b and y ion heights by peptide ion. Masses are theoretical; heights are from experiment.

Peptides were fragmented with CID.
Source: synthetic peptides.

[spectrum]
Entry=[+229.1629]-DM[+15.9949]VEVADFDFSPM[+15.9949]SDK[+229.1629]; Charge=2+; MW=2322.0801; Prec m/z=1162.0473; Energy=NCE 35
345.197 [112] (b1)
376.276 [427] (y1)
491.303 [56] (y2)
492.233 [67] (b2)
578.335 [90] (y3)
586.279 [22] (y8²⁺)
591.301 [101] (b3)
659.813 [22] (y9²⁺)
717.326 [11] (y10²⁺)
720.344 [247] (b4)
725.370 [11] (y4)
802.379 [11] (y12²⁺)
819.412 [292] (b5)
822.423 [393] (y5)
866.901 [22] (y13²⁺)
890.449 [236] (b6)
909.455 [259] (y6)
916.435 [22] (y14²⁺)
989.952 [45] (y15²⁺)
1005.476 [1000] (b7)
1056.523 [798] (y7)
1152.544 [34] (b8)
1171.550 [67] (y8)
1267.571 [854] (b9)
1318.619 [798] (y9)
1414.640 [191] (b10)
1433.646 [157] (y10)
1501.672 [214] (b11)
1504.683 [281] (y11)
1603.751 [124] (y12)
1732.794 [79] (y13)
1745.760 [11] (b13)
1831.862 [22] (y14)
1832.792 [34] (b14)
1947.819 [247] (b15)
1978.898 [45] (y15)

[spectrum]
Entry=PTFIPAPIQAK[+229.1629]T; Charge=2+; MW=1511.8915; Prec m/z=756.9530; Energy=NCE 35
346.176 [110] (b3)
443.782 [40] (y6²⁺)
459.260 [150] (b4)
477.323 [10] (y2)
527.827 [160] (y8²⁺)
548.361 [20] (y3)
556.313 [20] (b5)
584.369 [60] (y9²⁺)
627.350 [50] (b6)
676.419 [40] (y4)
697.424 [50] (b11²⁺)
708.427 [80] (y11²⁺)
724.403 [10] (b7)
886.556 [170] (y6)
957.593 [40] (y7)
1036.583 [10] (b10)
1054.646 [1000] (y8)
1167.730 [20] (y9)

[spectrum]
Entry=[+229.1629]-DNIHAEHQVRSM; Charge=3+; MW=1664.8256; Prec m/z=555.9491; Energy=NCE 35
237.090 [20] (y2)
345.197 [140] (b1)
355.195 [660] (b4²⁺)
379.192 [350] (y6²⁺)
390.714 [320] (b5²⁺)
393.191 [150] (y3)
443.714 [30] (y7²⁺)
455.235 [450] (b6²⁺)
459.240 [230] (b2)
479.232 [480] (y8²⁺)
492.260 [380] (y4)
523.764 [980] (b7²⁺)
547.762 [200] (y9²⁺)
572.324 [1000] (b3)
587.794 [420] (b8²⁺)
604.304 [70] (y10²⁺)
620.318 [640] (y5)
637.328 [170] (b9²⁺)
661.325 [140] (y11²⁺)
709.383 [460] (b4)
715.379 [60] (b10²⁺)
757.377 [640] (y6)
758.895 [110] (b11²⁺)
780.420 [150] (b5)
886.420 [400] (y7)
909.463 [280] (b6)
957.457 [360] (y8)
1046.522 [10] (b7)
1094.516 [20] (y9)

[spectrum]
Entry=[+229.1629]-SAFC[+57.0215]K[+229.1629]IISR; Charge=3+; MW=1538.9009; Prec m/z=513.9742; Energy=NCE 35
175.119 [150] (y1)
244.663 [70] (y4²⁺)
262.151 [40] (y2)
317.202 [60] (b1)
375.235 [50] (y3)
388.239 [100] (b2)
423.292 [50] (y5²⁺)
488.319 [80] (y4)
503.307 [90] (y6²⁺)
526.802 [570] (b5²⁺)
535.308 [50] (b3)
576.842 [110] (y7²⁺)
583.344 [990] (b6²⁺)
612.360 [210] (y8²⁺)
639.886 [780] (b7²⁺)
683.402 [1000] (b8²⁺)
695.338 [40] (b4)

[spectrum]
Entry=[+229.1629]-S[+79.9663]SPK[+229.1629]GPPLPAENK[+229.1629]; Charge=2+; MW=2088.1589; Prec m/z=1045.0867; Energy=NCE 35
376.276 [150] (y1)
397.169 [70] (b1)
484.201 [80] (b2)
490.319 [210] (y2)
546.796 [20] (b6²⁺)
547.824 [20] (y8²⁺)
576.335 [60] (y9²⁺)
581.253 [70] (b3)
595.323 [10] (b7²⁺)
619.361 [120] (y3)
651.865 [10] (b8²⁺)
690.398 [10] (y4)
735.910 [10] (b10²⁺)
754.964 [40] (y10²⁺)
787.451 [930] (y5)
800.431 [40] (b11²⁺)
803.490 [600] (y11²⁺)
847.006 [1000] (y12²⁺)
857.453 [350] (b12²⁺)
900.535 [30] (y6)
938.511 [130] (b4)
1092.585 [10] (b6)
1094.641 [690] (y8)
1151.662 [430] (y9)
1302.722 [230] (b8)
1470.812 [40] (b10)
1508.920 [60] (y10)
1599.855 [90] (b11)
1605.973 [340] (y11)
1693.005 [170] (y12)
1713.898 [30] (b12)

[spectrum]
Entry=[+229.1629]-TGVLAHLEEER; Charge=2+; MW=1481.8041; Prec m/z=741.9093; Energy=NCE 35
304.162 [540] (y2)
331.218 [150] (b1)
388.239 [290] (b2)
404.748 [310] (b6²⁺)
406.698 [10] (y6²⁺)
433.204 [300] (y3)
442.217 [10] (y7²⁺)
461.290 [150] (b7²⁺)
487.308 [670] (b3)
498.759 [10] (y8²⁺)
525.811 [290] (b8²⁺)
562.247 [150] (y4)
576.804 [40] (y10²⁺)
590.332 [240] (b9²⁺)
600.392 [680] (b4)
654.854 [310] (b10²⁺)
671.429 [1000] (b5)
675.331 [260] (y5)
808.488 [530] (b6)
812.390 [560] (y6)
883.427 [630] (y7)
921.572 [330] (b7)
996.511 [670] (y8)
1050.615 [450] (b8)
1095.579 [120] (y9)
1152.601 [520] (y10)
1179.657 [650] (b9)
1308.700 [410] (b10)

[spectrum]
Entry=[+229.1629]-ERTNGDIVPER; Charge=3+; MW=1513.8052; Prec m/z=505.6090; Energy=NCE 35
175.119 [150] (y1)
201.111 [20] (y3²⁺)
258.161 [20] (b2²⁺)
359.213 [20] (b1)
365.706 [40] (b4²⁺)
393.211 [10] (y7²⁺)
394.217 [40] (b5²⁺)
401.214 [170] (y3)
451.730 [1000] (b6²⁺)
508.272 [100] (b7²⁺)
557.806 [250] (b8²⁺)
578.807 [20] (y10²⁺)
606.333 [50] (b9²⁺)
613.367 [300] (y5)
616.362 [10] (b3)
670.854 [490] (b10²⁺)
728.394 [30] (y6)
785.415 [20] (y7)
899.458 [10] (y8)
902.453 [20] (b6)
1000.506 [10] (y9)
1015.537 [30] (b7)
1114.605 [50] (b8)

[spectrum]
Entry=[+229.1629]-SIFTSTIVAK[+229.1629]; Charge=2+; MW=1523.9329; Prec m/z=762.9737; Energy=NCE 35
317.202 [470] (b1)
376.276 [640] (y1)
424.276 [20] (y6²⁺)
430.286 [590] (b2)
447.313 [920] (y2)
474.800 [20] (y7²⁺)
546.381 [1000] (y3)
548.334 [30] (y8²⁺)
577.355 [680] (b3)
659.465 [550] (y4)
678.402 [670] (b4)
765.434 [90] (b5)
847.545 [660] (y6)
866.482 [600] (b6)
948.593 [780] (y7)
979.566 [760] (b7)
1078.635 [560] (b8)
1095.661 [880] (y8)
1149.672 [350] (b9)
1208.745 [290] (y9)

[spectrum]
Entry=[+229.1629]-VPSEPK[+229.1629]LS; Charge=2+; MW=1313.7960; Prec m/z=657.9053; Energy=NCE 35
329.239 [420] (b1)
493.790 [50] (y7²⁺)
513.323 [10] (b3)
548.842 [90] (b6²⁺)
605.384 [220] (b7²⁺)
642.366 [130] (b4)
673.445 [240] (y4)
802.487 [20] (y5)
889.519 [20] (y6)
986.572 [1000] (y7)

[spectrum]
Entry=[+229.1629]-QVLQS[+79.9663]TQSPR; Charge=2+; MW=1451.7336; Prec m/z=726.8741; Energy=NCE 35
272.172 [320] (y2)
294.659 [20] (y5²⁺)
358.229 [280] (b1)
359.204 [170] (y3)
378.158 [20] (y6²⁺)
442.187 [60] (y7²⁺)
457.297 [330] (b2)
487.262 [240] (y4)
498.729 [50] (y8²⁺)
548.263 [30] (y9²⁺)
570.381 [420] (b3)
588.310 [1000] (y5)
698.440 [530] (b4)
755.308 [140] (y6)
865.438 [50] (b5)
883.367 [60] (y7)
966.486 [60] (b6)
996.451 [340] (y8)
1094.544 [190] (b7)
1095.519 [150] (y9)
1181.577 [120] (b8)
1278.629 [140] (b9)

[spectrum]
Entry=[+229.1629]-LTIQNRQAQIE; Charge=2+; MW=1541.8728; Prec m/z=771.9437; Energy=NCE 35
261.145 [10] (y2)
343.254 [110] (b1)
372.704 [30] (y6²⁺)
389.203 [20] (y3)
429.725 [20] (y7²⁺)
444.302 [100] (b2)
478.298 [80] (b6²⁺)
493.754 [20] (y8²⁺)
542.327 [120] (b7²⁺)
550.296 [20] (y9²⁺)
557.386 [150] (b3)
577.846 [140] (b8²⁺)
588.299 [20] (y5)
600.820 [30] (y10²⁺)
641.875 [1000] (b9²⁺)
685.445 [270] (b4)
698.417 [910] (b10²⁺)
744.400 [230] (y6)
799.488 [70] (b5)
858.443 [80] (y7)
955.589 [70] (b6)
986.501 [160] (y8)
1083.647 [30] (b7)
1099.585 [110] (y9)
1154.684 [60] (b8)
1200.633 [290] (y10)
1282.743 [50] (b9)